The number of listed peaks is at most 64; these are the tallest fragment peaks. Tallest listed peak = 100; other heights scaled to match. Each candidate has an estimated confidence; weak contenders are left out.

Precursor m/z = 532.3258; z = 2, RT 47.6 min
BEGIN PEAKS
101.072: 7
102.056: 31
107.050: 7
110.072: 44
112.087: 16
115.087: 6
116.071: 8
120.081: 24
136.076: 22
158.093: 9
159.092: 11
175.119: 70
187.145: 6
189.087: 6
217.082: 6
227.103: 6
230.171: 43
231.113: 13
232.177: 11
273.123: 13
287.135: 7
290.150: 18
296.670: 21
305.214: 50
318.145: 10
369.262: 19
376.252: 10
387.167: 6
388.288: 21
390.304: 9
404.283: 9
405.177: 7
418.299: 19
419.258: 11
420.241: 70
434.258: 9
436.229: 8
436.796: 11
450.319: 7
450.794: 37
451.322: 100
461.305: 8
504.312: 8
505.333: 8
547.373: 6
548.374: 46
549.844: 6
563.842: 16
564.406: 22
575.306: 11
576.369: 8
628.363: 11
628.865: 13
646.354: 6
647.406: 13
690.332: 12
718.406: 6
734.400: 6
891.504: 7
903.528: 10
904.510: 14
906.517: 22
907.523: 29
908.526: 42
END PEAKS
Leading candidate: (tmtpro)-IASALER
Est. probability: 0.95
Modified residues: a TMTpro tag on the N-terminus
Formula: C40[13C]7H83N11[15N]2O14
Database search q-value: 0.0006
Precursor neutral mass: 1062.637 Da
Order taken from the database: A2-S3, L5-E6
Fragment ions: 102.056 -> immonium E, 112.087 -> immonium R-NH3, 158.093 -> y1-NH3, 175.119 -> y1, 287.135 -> y2-NH3, 305.214 -> whole tag, 390.304 -> a1, 418.299 -> b1, 548.374 -> a3, 576.369 -> b3, 646.354 -> y6, 647.406 -> b4

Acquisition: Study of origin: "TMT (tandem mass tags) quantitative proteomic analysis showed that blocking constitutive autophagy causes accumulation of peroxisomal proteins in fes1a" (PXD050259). The sample comes from Arabidopsis thaliana. Nine-day-old seedlings were lysed in SDT buffer, digested with trypsin by FASP, and 100 µg peptides per sample were TMT-labelled. The pooled peptides were fractionated and analysed by LC-MS/MS on a Q Exactive HF. For digestion, trypsin was used. MS2 spectra: HCD, acquired on Q Exactive HF.